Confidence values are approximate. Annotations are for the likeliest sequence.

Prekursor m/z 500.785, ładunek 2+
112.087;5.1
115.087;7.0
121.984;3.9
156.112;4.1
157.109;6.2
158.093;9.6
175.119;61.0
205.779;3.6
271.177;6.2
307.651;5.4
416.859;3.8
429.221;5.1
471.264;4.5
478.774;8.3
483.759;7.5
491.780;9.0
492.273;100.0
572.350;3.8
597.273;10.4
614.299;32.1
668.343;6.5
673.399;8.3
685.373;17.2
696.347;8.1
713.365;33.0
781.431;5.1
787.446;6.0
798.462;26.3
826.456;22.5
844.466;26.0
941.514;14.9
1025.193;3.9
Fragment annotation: 175.119 = y(1) | 572.350 = y(5) | 673.399 = y(6) | 787.446 = y(7) | 844.466 = y(8) | 429.221 = b(4) | 614.299 = b(6) | 307.651 = b(6)^2 | 713.365 = b(7) | 826.456 = b(8) | 157.109 = y(1)-18 | 158.093 = y(1)-17 | 271.177 = y(2)-17 | 597.273 = b(6)-17 | 696.347 = b(7)-17 | 685.373 = a(7) | 798.462 = a(8) | 491.780 = precursor-18^2 | 492.273 = precursor-17^2 | 112.087 = imm(R-17)
Likeliest peptide: RGNTANVIR
Confidence: tentative
Lower-ranked matches: RGNTANVLR (tentative)
Observed mass: 999.555 Da

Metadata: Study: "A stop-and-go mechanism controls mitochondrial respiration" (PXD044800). Species sampled: Saccharomyces cerevisiae. Experimental condition: material: mitochondria. The sample was digested using trypsin. Data acquired on Orbitrap Exploris 480.